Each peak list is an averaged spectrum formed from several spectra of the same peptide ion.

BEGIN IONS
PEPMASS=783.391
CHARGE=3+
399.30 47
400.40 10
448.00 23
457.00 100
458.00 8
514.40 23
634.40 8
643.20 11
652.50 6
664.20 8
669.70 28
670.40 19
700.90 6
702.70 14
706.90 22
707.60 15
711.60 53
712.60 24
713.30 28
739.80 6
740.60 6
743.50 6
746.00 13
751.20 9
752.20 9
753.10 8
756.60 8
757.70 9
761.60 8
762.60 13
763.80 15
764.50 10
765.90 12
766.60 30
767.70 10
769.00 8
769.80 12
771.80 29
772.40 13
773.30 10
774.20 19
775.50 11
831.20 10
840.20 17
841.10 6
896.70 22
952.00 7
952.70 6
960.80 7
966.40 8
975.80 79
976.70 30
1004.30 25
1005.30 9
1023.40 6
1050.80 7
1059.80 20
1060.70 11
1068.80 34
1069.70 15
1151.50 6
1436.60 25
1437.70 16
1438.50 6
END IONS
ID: LVESQLEKHQEDLREDHSR (high)
Modified residues: none | Monoisotopic mass: 2347.1516 Da | Intensity explained: 49% | Protein match: Asialoglycoprotein receptor 1 (Asgr1, P02706) | Residues: 103-121
Fragment annotation: {"399.30": "y3", "400.40": "y3 iso1", "457.00": "y7²⁺", "514.40": "y4 or y8²⁺", "643.20": "y5 or y10²⁺", "670.40": "b6", "711.60": "y11²⁺", "746.00": "y18³⁺", "766.60": "b13-H2O²⁺ or y12-H2O²⁺", "775.50": "y12²⁺ or b13²⁺", "840.20": "y13²⁺", "896.70": "y14²⁺", "960.80": "y15²⁺", "975.80": "b16²⁺", "1004.30": "y16²⁺", "1068.80": "y17²⁺", "1436.60": "b12", "1437.70": "b12 iso1"}

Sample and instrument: The sample under study is from Rattus norvegicus. The peptide ions were fragmented by CID. MS2 resolution: low (0.5 m/z tolerance).